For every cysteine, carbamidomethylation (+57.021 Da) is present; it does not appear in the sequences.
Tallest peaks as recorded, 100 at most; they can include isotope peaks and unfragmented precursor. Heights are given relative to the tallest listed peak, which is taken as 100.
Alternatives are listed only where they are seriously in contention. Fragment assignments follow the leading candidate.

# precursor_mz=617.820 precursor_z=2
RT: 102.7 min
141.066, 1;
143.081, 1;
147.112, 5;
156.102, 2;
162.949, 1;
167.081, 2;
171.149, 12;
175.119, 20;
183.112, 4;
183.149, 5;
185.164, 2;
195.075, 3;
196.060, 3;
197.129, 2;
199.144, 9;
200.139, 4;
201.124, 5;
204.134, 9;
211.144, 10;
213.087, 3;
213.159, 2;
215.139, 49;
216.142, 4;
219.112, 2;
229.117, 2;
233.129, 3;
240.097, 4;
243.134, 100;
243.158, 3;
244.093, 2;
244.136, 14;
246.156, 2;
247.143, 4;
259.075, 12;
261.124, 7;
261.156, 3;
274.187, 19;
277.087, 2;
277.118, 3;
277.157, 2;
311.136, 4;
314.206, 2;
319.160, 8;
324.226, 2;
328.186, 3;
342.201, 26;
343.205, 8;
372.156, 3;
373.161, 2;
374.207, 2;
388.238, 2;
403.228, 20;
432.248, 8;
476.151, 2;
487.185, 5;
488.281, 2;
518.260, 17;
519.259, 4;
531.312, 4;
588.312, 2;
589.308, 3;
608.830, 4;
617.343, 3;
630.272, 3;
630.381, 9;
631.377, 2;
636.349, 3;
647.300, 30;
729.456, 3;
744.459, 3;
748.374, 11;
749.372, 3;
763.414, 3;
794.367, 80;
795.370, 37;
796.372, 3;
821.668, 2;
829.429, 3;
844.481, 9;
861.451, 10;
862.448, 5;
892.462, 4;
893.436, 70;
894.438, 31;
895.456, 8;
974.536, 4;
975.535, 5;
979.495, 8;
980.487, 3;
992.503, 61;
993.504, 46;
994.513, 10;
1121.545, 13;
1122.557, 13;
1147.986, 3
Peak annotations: y1 +R 175.119, y2 +V 274.187, y3 +E 403.228, y4 +D 518.260, y5 +E 647.300, y6 +F 794.367, y7 +V 893.436, y8 +V 992.503, y9 +E 1121.545, b2 +IE 243.134, b3 +V 342.201, y5-NH3 630.272, a2 215.139, a3 314.206, VV-CO internal 171.149, VV internal 199.144, EV-CO internal 201.124, EV internal 229.117, VF internal 247.143, FE internal 277.118, EVV internal 328.186, a2 iso1 216.142, b2 iso1 244.136, b3 iso1 343.205, y4 iso1 519.259, y6 iso1 795.370, y6 iso2 796.372, y7 iso1 894.438, y8 iso1 993.504, y8 iso2 994.513, y9 iso1 1122.557
Possible sequences:
  IEVVFEDEVR	almost certain, 99%
Modifications: none
Calculated monoisotopic mass: 1233.6241 Da
Bonds covered: 9 of 9
Stretches of unproven order: none

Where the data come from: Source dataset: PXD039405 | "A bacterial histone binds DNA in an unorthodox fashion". Conditions of this sample: organism: Bdellovibrio bacteriovorus; material: cells; extract: whole cell extract; method: Q Exactive, HCD, 120 min gradient. Cleaved with trypsin. The technique used to fragment the peptides was HCD.